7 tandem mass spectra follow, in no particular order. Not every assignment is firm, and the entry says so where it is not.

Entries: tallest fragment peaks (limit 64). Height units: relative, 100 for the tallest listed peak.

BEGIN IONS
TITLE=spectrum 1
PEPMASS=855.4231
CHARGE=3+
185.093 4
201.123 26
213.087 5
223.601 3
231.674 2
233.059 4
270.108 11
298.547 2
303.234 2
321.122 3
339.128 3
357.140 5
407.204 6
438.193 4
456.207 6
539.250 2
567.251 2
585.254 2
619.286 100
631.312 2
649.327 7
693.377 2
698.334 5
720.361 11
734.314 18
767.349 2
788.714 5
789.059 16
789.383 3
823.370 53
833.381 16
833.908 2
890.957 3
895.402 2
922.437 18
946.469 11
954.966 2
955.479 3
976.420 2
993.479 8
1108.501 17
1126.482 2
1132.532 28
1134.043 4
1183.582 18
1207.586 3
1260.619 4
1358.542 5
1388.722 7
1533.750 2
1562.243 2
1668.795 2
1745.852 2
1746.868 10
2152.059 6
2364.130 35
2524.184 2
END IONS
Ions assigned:
407.204  y3 +MTR
619.286  y5 +PD
734.314  y6 +D
833.381  y7 +V
946.469  y8 +L
1132.532  y10 +GE
1260.619  y11 +K
1388.722  y12 +K
833.908  y14++ +YD
954.966  y16++ +EL
2152.059  y19 +GSV
1134.043  y20++ +D
2364.130  y21 +P
788.714  y21+++
201.123  b2 +VT
539.250  b6-H2O
767.349  b8-H2O
185.093  internal PD-CO
213.087  internal PD
270.108  internal PDG
357.140  internal PDGS
456.207  internal PDGSV
585.254  internal PDGSVE
Candidate: VTPDGSVELYDKKGELVDPDMTR (confidence 99%)
Mass error: -0.0 ppm
Cleavages seen: 13 of 22
Neutral mass: 2563.247 Da

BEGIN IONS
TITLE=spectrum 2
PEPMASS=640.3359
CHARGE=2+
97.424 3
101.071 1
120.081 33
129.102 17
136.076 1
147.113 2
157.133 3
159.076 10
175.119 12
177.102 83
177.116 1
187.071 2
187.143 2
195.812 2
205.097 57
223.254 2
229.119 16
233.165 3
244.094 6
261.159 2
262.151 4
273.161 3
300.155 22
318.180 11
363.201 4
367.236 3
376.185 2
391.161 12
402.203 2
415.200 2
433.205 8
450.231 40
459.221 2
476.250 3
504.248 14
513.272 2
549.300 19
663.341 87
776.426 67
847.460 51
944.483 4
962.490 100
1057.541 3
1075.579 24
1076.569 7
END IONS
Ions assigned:
175.119  y1 +R
262.151  y2 +S
363.201  y3 +T
450.231  y4 +S
549.300  y5 +V
663.341  y6 +N
776.426  y7 +I
847.460  y8 +A
962.490  y9 +D
1075.579  y10 +L
205.097  b2 +GF
318.180  b3 +L
433.205  b4 +D
504.248  b5 +A
944.483  y9-H2O
415.200  b4-H2O
177.102  a2
476.250  a5
159.076  internal DA-CO
187.071  internal DA
229.119  internal LD
233.165  internal FL-CO
261.159  internal FL
300.155  internal LDA
376.185  internal FLD
120.081  immonium F
Candidate: GFLDAINVSTSR (confidence 99%)
Mass error: +0.3 ppm
Cleavages seen: 10 of 11
Neutral mass: 1278.657 Da

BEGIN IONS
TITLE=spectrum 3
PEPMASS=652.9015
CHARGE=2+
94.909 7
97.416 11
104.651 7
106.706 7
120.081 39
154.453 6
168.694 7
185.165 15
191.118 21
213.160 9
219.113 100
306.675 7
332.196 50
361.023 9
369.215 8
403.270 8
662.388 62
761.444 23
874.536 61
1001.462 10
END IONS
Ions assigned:
662.388  y6
761.444  y7 +V
874.536  y8 +I
219.113  b2 +FA
332.196  b3 +L
191.118  a2
185.165  internal LV-CO
213.160  internal LV
369.215  internal PAIS
120.081  immonium F
Candidate: FALVIVPAISFK (confidence 90%)
Mass error: -1.5 ppm
Cleavages seen: 5 of 11
Neutral mass: 1303.788 Da

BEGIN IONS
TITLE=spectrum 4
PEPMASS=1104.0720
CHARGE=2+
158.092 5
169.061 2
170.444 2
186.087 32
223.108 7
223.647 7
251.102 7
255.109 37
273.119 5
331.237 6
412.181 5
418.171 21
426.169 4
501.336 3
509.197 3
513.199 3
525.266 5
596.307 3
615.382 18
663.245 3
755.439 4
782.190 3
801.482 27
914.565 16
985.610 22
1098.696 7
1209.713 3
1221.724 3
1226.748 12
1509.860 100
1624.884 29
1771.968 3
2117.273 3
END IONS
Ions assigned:
331.237  y3 +ALK
501.336  y5 +GL
615.382  y6 +N
801.482  y8 +SV
914.565  y9 +L
985.610  y10 +A
1098.696  y11 +L
1226.748  y12 +Q
1509.860  y15 +PGE
755.439  y15++
1624.884  y16 +D
1771.968  y17 +F
186.087  b2 +NA
273.119  b3 +S
1209.713  y12-NH3
169.061  b2-NH3
255.109  b3-H2O
418.171  b4-H2O
158.092  a2
223.108  internal SY-CO
251.102  internal SY
412.181  internal PGEQ
426.169  internal YFD
513.199  internal SYFD
525.266  internal PGEQL
596.307  internal PGEQLA
Candidate: NASYFDPGEQLALSVNGLALK (confidence 99%)
Mass error: +1.1 ppm
Cleavages seen: 13 of 20
Neutral mass: 2206.129 Da

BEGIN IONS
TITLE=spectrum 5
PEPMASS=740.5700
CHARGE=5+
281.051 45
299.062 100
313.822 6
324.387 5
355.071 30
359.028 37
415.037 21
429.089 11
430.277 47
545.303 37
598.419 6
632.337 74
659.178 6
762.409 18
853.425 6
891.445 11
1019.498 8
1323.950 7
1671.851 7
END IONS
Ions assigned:
430.277  y4
545.303  y5 +D
632.337  y6 +S
762.409  b6
891.445  b7 +E
1019.498  b8 +Q
Candidate: IDRLTYEQC[Carbamidomethyl]LDELVKEGEKLSFGDDLSDAALR (confidence 60%)
Neutral mass: 3697.814 Da

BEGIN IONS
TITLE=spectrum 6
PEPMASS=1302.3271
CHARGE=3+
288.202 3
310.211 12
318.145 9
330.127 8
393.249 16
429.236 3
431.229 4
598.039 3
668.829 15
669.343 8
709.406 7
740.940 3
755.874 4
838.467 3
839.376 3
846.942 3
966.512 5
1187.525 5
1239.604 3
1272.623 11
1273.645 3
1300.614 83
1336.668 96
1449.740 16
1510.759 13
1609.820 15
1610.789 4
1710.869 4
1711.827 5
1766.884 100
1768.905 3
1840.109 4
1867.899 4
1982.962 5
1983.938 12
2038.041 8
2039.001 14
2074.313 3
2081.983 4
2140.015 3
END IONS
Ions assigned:
288.202  y2 +IR
709.406  y6
838.467  y7 +E
966.512  y8 +Q
1239.604  y11 +GTD
1336.668  y12 +P
668.829  y12++
1449.740  y13 +L
1766.884  y16 +PGY
1867.899  y17 +T
1982.962  y18 +D
839.376  b6
1187.525  b9 +SFN
1300.614  b10 +I
1510.759  b12 +PI
755.874  b12++
1609.820  b13 +V
1710.869  b14 +T
2038.041  b17 +LVD
846.942  b14-H2O++
1272.623  a10
310.211  internal PIV
318.145  internal PGY
429.236  internal TLVD
431.229  internal PGYL
Candidate: FIRFC[Carbamidomethyl]DSFNIPIVTLVDTPGYLPGTDQEHNGIIR (confidence 90%)
Mass error: -0.6 ppm
Cleavages seen: 16 of 33
Neutral mass: 3903.959 Da

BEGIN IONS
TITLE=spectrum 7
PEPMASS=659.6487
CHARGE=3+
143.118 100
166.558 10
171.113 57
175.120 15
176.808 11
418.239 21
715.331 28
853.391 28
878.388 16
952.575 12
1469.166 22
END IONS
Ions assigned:
175.120  y1 +R
418.239  y4 +SGV
715.331  y6 +C[Carbamidomethyl]H
878.388  y7 +Y
853.391  y14++
171.113  b2 +GI
143.118  a2
Candidate: GITPDKEVVC[Carbamidomethyl]YC[Carbamidomethyl]HSGVR (confidence 90%)
Mass error: -0.1 ppm
Cleavages seen: 6 of 16
Neutral mass: 1975.924 Da

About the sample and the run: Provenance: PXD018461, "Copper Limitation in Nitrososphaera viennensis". Material from Nitrososphaera viennensis EN76 was analysed. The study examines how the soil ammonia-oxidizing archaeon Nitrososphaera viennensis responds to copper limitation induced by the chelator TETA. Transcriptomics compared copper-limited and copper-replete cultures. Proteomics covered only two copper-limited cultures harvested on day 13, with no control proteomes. Enzymatic digestion was performed using trypsin. Measured on Q Exactive Plus. Fragment m/z values are singly charged equivalents where a charge could be assigned, and as recorded otherwise.